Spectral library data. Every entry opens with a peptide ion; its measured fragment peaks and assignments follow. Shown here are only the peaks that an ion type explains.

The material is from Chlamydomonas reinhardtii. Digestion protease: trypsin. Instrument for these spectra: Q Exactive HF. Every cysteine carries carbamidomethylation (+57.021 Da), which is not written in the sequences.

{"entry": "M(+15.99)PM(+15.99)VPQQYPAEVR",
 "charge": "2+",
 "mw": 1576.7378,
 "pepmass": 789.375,
 "MZ": [245.096,274.187,328.132,392.131,427.200,491.202,571.321,716.371,734.383,862.451,1087.552,1186.616],
 "rel_int": [8.57,10.04,15.90,9.59,8.65,10.12,24.39,15.67,23.05,24.05,16.74,100.00],
 "assignment": ["b2","y2","b3-CH4SO","b3","b4-CH4SO","b4","y5","y6-H2O","y6","y7","y9","y10"]}
Confidence in the match: 99%